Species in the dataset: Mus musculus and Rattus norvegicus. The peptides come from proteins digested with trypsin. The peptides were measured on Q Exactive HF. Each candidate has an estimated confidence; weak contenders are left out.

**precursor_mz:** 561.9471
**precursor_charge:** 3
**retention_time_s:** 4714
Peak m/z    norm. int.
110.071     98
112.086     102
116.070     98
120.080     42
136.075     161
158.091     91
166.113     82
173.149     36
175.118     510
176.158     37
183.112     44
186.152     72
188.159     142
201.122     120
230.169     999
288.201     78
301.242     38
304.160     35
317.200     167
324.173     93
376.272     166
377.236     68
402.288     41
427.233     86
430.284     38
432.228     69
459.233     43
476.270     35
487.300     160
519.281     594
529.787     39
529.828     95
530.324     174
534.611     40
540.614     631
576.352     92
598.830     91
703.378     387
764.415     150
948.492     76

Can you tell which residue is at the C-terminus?
Arginine (R).

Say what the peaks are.
y1	175.118
y2++	166.113
b1	317.200
b2	430.284
b3	487.300
b5	703.378
y1-NH3	158.091
a2	402.288
prec-CH4SO+++	540.614
imm R-NH3	112.086
whole tag	230.169

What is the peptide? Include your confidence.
{"(+229.16)-SLGTDLM(+15.99)NEM(+15.99)RR": "99%"}

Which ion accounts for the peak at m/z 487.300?
The peak at m/z 487.300 comes from b3, that is, the first 3 residues (SLG), charge 1+.

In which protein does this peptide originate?
Integrin beta-1 (Itgb1, P09055, Mus musculus), residues 164 to 175; it is shared, with other genes numbering 1.

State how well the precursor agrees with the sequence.
A theoretical m/z of 561.9500 puts the error at -5.2 ppm.

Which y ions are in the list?
y1 and y2.